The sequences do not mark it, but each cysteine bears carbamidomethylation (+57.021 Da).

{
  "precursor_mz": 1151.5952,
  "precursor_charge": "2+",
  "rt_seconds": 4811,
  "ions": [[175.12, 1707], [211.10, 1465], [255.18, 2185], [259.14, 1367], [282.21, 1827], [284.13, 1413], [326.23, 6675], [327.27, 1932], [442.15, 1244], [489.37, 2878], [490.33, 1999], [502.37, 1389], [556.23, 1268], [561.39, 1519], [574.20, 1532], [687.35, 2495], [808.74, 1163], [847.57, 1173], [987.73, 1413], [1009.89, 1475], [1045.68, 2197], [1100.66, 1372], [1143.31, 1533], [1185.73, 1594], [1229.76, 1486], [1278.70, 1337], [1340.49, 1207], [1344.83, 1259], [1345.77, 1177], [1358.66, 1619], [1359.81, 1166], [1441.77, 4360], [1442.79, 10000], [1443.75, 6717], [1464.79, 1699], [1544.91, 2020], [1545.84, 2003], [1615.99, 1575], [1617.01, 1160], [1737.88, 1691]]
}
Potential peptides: {"[Formyl]-MVNSNLASVEELKEIDVEVR": "probable"}
PTMs: formylation on the N-terminus | Formula: C97H164N26O36S | Precursor mass error: +10.3 ppm | Explained intensity: 30% | Taxon: Homo sapiens | Precursor neutral mass: 2301.176 Da | Residues the ladder does not order: M1-V2, N3-N5, S8-V9, K13-D16, V17-V19
Peaks accounted for:
| m/z | ion |
|---|---|
| 687.35 | b6 |
| 1544.91 | y13 |
| 1545.84 | y13 isotope |
| 175.12 | y1 |
| 1358.66 | y11 |
| 1615.99 | y14 |
| 574.20 | b5 |
| 1229.76 | y10 |
| 987.73 | y8 |
| 502.37 | y4 |
| 1100.66 | y9 |
| 259.14 | b2 |
| 556.23 | b5-H2O |
| 442.15 | b4-H2O |
| 1359.81 | y11 isotope |
| 808.74 | y14++ |
| 1617.01 | y14 isotope |

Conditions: The sample was taken from Homo sapiens. Sample conditions: material: skeletal muscle biopsy; clinical group: healthy (no neuromuscular disorder); extract: whole tissue protein lysate, tryptic digest. The proteins underwent trypsin digestion. The measurements used Orbitrap Fusion Lumos as the mass spectrometer and HCD for fragmentation. Fragment m/z values are accurate only to about 0.5.